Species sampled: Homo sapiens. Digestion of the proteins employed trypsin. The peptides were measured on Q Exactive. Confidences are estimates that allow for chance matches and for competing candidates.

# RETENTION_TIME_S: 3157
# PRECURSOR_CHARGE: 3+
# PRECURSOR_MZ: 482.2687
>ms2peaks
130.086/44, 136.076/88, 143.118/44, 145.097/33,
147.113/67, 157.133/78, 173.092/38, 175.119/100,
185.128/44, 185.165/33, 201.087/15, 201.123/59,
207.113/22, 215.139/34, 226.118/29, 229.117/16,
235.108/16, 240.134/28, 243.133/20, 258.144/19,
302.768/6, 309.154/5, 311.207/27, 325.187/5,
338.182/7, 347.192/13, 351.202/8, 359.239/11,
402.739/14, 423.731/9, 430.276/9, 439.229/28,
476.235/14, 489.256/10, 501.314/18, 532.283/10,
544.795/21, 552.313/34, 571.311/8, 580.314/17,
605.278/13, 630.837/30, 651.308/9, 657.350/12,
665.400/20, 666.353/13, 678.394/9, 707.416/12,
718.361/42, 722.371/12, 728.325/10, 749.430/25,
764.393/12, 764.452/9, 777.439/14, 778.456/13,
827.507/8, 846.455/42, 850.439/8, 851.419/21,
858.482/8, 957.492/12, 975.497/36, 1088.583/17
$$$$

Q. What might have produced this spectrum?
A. {"LATALQ(deam)KLEEAEK": "99%"}

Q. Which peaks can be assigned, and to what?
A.
130.086,y1-NH3
147.113,y1
157.133,a2
185.128,b2
258.144,y2-H2O
347.192,y3
423.731,y7(2+)
476.235,y4
544.795,y9(2+)
571.311,y10-H2O(2+)
580.314,y10(2+)
605.278,y5
630.837,y11(2+)
657.350,y12-H2O(2+)
666.353,y12(2+)
718.361,y6
846.455,y7
957.492,y8-H2O
975.497,y8
1088.583,y9

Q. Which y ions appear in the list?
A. y1, y3, y4, y5, y6, y7, y8, y9, y10, y11 and y12.

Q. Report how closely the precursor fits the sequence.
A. From the calculated m/z, 482.2680, an error of +1.5 ppm follows.